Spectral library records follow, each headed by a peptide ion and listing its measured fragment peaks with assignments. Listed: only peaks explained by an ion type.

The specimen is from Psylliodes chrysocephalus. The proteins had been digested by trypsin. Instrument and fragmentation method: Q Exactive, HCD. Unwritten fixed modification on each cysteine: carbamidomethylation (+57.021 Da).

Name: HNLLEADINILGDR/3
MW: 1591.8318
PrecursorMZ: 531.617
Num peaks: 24
110.072 92 Imm-H
175.119 742 y1+
187.071 79 int(AD)
200.139 136 int(NL-CO)
228.134 187 int(NL)
252.109 179 b2+
330.140 52 y3-NH3+
343.161 70 int(DIN)
347.167 629 y3+
365.193 213 b3+
443.226 55 y4-NH3+
460.251 999 y4+
478.278 224 b4+
567.294 57 b10++
573.336 321 y5+
607.318 279 b5+
670.351 129 y6-NH3+
678.358 121 b6+
687.379 520 y6+
775.366 68 b7-H2O+
793.383 810 b7+
800.460 53 y7+
906.463 136 b8+
1020.514 268 b9+
Estimated confidence: near certain

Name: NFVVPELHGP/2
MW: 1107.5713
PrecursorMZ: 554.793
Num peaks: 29
84.045 27 Imm-E-H2O
86.097 281 Imm-L/I
110.072 119 Imm-H
120.081 289 Imm-F
173.092 48 y2+
195.087 50 int(HG)
219.148 33 int(FV-CO)
227.102 40 int(PE)
234.124 999 a2+
245.092 30 b2-NH3+
247.144 57 int(FV)
251.150 62 int(LH)
262.118 704 b2+
310.151 356 y3+
316.164 35 y6-H2O++
325.168 108 y6++
333.192 42 a3+
340.187 55 int(PEL)
343.174 62 b3-H2O+
344.159 94 b3-NH3+
361.187 648 b3+
423.235 113 y4+
439.255 28 int(VPEL)
477.246 196 int(PELH)
534.268 148 y5-H2O+
552.278 31 y5+
649.330 650 y6+
748.398 272 y7+
847.465 149 y8+
Estimated confidence: near certain

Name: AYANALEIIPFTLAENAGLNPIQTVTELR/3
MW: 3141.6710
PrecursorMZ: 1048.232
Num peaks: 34
235.108 70 b2+
288.203 188 y2+
328.165 105 int(PFT-H2O)
346.176 90 int(PFT)
417.248 71 y3+
420.187 76 b4+
459.262 59 int(IPFT)
474.199 67 b5-NH3+
491.224 164 b5+
518.294 203 y4+
528.805 169 y9++
530.299 76 int(PFTLA)
585.826 73 y10++
587.282 113 b6-NH3+
604.312 99 b6+
617.369 80 y5+
659.341 130 int(PFTLAE)
716.325 146 b7-NH3+
718.411 230 y6+
733.352 151 b7+
829.412 204 b8-NH3+
846.447 491 b8+
942.499 100 b9-NH3+
959.527 306 b9+
1056.604 999 y9+
1084.078 95 y20-NH3++
1092.589 110 y20++
1170.647 650 y10+
1283.732 117 y11+
1340.754 481 y12+
1411.797 128 y13+
1525.835 121 y14+
1654.877 89 y15+
1725.915 77 y16+
Estimated confidence: near certain

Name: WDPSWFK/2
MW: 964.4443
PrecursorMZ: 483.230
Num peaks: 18
70.066 726 Imm-P
84.081 161 Imm-K-NH3
88.040 217 Imm-D
120.081 608 Imm-F
129.102 248 y1-H2O+
130.086 147 y1-NH3+
147.113 312 y1+
159.092 999 Imm-W
274.119 155 a2+
294.181 327 y2+
302.113 257 b2+
332.676 282 y5++
371.170 150 a3+
474.715 99 parent-NH3++
480.265 128 y3+
567.292 152 y4+
664.345 806 y5+
779.377 102 y6+
Estimated confidence: near certain

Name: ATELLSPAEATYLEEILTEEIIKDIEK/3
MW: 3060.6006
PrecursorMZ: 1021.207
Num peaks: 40
215.139 75 int(LT)
231.097 81 int(TE)
243.133 171 int(EL)
276.155 71 y2+
284.124 578 b3-H2O+
298.140 132 int(PAE)
302.135 543 b3+
344.182 167 int(TEL)
369.174 97 int(PAEA)
385.171 64 int(SPAE)
387.225 151 a4+
389.237 72 y3+
397.206 173 b4-H2O+
415.218 563 b4+
500.310 134 a5+
504.267 148 y4+
510.292 126 b5-H2O+
528.304 157 b5+
597.325 144 b6-H2O+
615.332 100 b6+
632.364 202 y5+
633.288 77 int(PAEATY)
745.451 113 y6+
987.555 76 y8+
1075.570 130 y18++
1116.606 92 y9+
1175.609 79 y20++
1215.130 77 y21-H2O++
1217.666 265 y10+
1224.147 999 y21++
1258.639 61 y22-H2O++
1267.647 785 y22++
1315.181 63 y23-H2O++
1324.200 216 y23++
1330.751 246 y11+
1443.832 136 y12+
1572.880 151 y13+
1701.911 221 y14+
1815.020 154 y15+
1978.071 112 y16+
Estimated confidence: near certain

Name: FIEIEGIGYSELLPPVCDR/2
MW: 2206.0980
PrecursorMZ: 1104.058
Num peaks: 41
175.119 63 y1+
197.129 19 int(PV)
199.181 16 int(LL-CO)
215.139 17 int(IE-CO)
227.176 27 int(LL)
233.165 72 a2+
243.134 34 int(IE)
261.160 78 b2+
300.156 23 int(IEG)
390.202 142 b3+
429.200 24 int(EIEG)
450.176 70 y3+
475.289 17 a4+
503.289 36 b4+
569.236 26 int(PPVCD)
632.331 21 b5+
646.297 55 y5+
661.359 22 a6+
671.340 19 b6-H2O+
689.353 87 b6+
725.339 25 y6-H2O+
726.325 46 y6-NH3+
743.351 999 y6+
774.441 22 a7+
802.441 37 b7+
856.435 91 y7+
859.458 24 b8+
969.518 49 y8+
1022.520 18 b9+
1091.540 17 b10-H2O+
1098.565 47 y9+
1109.563 21 b10+
1185.593 114 y10+
1238.600 19 b11+
1333.674 16 b12-H2O+
1348.658 79 y11+
1351.682 27 b12+
1405.679 291 y12+
1518.762 37 y13+
1575.789 116 y14+
1704.825 65 y15+
Estimated confidence: near certain